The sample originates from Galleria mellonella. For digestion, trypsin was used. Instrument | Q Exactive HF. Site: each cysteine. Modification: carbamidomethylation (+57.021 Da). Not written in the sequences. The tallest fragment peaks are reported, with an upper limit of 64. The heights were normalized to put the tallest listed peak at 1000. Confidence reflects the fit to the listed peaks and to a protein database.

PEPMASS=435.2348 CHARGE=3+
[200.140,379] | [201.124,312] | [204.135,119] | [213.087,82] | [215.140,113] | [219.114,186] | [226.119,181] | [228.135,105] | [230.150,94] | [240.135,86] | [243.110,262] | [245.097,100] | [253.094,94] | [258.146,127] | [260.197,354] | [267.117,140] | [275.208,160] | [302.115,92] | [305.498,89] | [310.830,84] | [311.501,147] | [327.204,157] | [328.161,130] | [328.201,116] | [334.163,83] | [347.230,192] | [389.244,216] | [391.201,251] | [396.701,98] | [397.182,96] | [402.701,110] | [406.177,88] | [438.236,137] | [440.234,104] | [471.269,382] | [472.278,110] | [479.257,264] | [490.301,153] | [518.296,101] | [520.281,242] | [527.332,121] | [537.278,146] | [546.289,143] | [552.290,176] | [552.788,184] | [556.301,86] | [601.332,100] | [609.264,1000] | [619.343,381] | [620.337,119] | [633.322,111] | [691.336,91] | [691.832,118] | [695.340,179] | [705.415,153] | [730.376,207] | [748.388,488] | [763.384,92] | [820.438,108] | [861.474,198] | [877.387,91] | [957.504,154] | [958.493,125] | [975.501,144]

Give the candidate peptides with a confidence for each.
TVGANLEETNKK
Confidence: 99%
Runners-up: n/a

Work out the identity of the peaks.
- b2, 201.124
- internal VGA, 228.135
- a3, 230.150
- b3-H2O, 240.135
- internal GAN, 243.110
- b3, 258.146
- y2, 275.208
- y8-H2O++, 479.257
- y4, 490.301
- y10++, 552.290
- y10++ isotope, 552.788
- y5-H2O, 601.332
- y5, 619.343
- y6-H2O, 730.376
- y6, 748.388
- y7, 861.474
- y8-H2O, 957.504
- y8-NH3, 958.493
- y8, 975.501